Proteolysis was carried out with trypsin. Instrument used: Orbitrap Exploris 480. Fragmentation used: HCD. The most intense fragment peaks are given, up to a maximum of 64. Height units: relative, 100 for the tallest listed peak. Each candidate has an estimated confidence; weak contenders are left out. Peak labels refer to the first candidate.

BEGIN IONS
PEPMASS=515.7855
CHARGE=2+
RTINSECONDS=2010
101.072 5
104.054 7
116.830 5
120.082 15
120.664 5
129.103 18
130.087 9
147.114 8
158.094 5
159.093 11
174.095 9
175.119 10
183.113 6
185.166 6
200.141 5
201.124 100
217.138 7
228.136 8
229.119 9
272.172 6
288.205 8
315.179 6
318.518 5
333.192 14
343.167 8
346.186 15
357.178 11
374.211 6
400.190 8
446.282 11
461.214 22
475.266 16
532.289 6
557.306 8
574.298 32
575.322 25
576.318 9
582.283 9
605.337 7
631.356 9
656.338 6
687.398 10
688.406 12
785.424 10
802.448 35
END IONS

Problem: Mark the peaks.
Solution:
m/z 147.114: y1 +K
m/z 333.192: y2 +W
m/z 446.282: y3 +L
m/z 575.322: y4 +E
m/z 688.406: y5 +I
m/z 802.448: y6 +N
m/z 229.119: b2 +DL
m/z 343.167: b3 +N
m/z 129.103: y1-H2O
m/z 130.087: y1-NH3
m/z 557.306: y4-H2O
m/z 785.424: y6-NH3
m/z 201.124: a2
m/z 200.141: LN-CO internal
m/z 228.136: LN internal
m/z 357.178: NIE internal
m/z 159.093: W immonium

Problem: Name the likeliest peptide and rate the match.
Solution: DLNIELWK (firm)

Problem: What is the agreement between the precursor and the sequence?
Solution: The calculated m/z comes out at 515.7820, for an error of +6.7 ppm.

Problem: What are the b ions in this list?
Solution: b2 and b3.